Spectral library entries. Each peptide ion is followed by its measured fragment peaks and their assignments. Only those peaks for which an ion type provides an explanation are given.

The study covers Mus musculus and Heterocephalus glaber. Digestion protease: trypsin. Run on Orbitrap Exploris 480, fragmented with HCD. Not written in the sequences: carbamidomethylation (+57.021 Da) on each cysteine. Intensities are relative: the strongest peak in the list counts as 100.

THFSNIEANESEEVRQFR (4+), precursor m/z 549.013
110.072 (Intensität 4) (H immonium);
120.081 (Intensität 5) (F immonium);
175.119 (Intensität 10) (y1);
239.115 (Intensität 20) (b2);
353.212 (Intensität 12) (y5²⁺);
386.182 (Intensität 13) (b3);
417.733 (Intensität 6) (y6²⁺);
455.202 (Intensität 4) (b4-H2O);
473.215 (Intensität 8) (b4);
482.257 (Intensität 8) (y7²⁺);
525.771 (Intensität 38) (y8²⁺);
559.266 (Intensität 7) (a5);
569.248 (Intensität 19) (b5-H2O);
587.258 (Intensität 45) (b5);
589.317 (Intensität 5) (y4-NH3);
590.291 (Intensität 22) (y9²⁺);
638.800 (Intensität 11) (y10-NH3²⁺);
647.313 (Intensität 53) (y10²⁺);
672.347 (Intensität 6) (a6);
673.827 (Intensität 5) (y11-H2O²⁺);
674.320 (Intensität 13) (y11-NH3²⁺);
682.832 (Intensität 100) (y11²⁺);
688.385 (Intensität 5) (y5-NH3);
700.343 (Intensität 29) (b6);
738.353 (Intensität 18) (y12-H2O²⁺);
738.848 (Intensität 25) (y12-H2O²⁺ iso1);
747.354 (Intensität 39) (y12²⁺);
829.390 (Intensität 9) (b7);
946.479 (Intensität 5) (y7-NH3)
Certainty: secure, 99%

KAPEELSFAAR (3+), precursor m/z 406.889
120.081 (Intensität 40) (F immonium);
158.093 (Intensität 9) (y1-NH3);
175.119 (Intensität 31) (y1);
199.109 (Intensität 8) (internal PE-CO);
200.139 (Intensität 6) (b2);
207.112 (Intensität 23) (internal SF-CO);
227.104 (Intensität 26) (internal PE);
229.130 (Intensität 11) (y2-NH3);
235.109 (Intensität 13) (internal SF);
246.156 (Intensität 15) (y2);
300.168 (Intensität 8) (y3-NH3);
317.193 (Intensität 53) (y3);
356.146 (Intensität 57) (internal PEE);
377.181 (Intensität 5) (internal SFAA);
409.207 (Intensität 5) (b4-NH3);
426.236 (Intensität 18) (b4);
427.185 (Intensität 13) (internal APEE);
464.263 (Intensität 80) (y4);
469.231 (Intensität 17) (internal PEEL);
527.279 (Intensität 8) (a5);
533.281 (Intensität 9) (y5-H2O);
537.269 (Intensität 10) (b5-H2O);
538.255 (Intensität 17) (b5-NH3);
551.294 (Intensität 100) (y5);
555.280 (Intensität 45) (b5);
664.380 (Intensität 9) (y6);
755.388 (Intensität 7) (b7);
775.411 (Intensität 10) (y7-H2O);
904.450 (Intensität 6) (y8-H2O)
Certainty: secure, 99%

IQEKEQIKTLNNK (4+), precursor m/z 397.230
129.102 (Intensität 100) (y1-H2O);
130.087 (Intensität 13) (y1-NH3);
147.113 (Intensität 23) (y1);
261.158 (Intensität 13) (y2);
375.197 (Intensität 17) (y3);
471.272 (Intensität 8) (y8-NH3²⁺);
499.285 (Intensität 7) (b4);
515.246 (Intensität 13) (internal QEKE);
544.308 (Intensität 8) (y9²⁺);
589.328 (Intensität 50) (y5);
717.429 (Intensität 20) (y6);
739.371 (Intensität 11) (b6-NH3)
Certainty: secure, 99%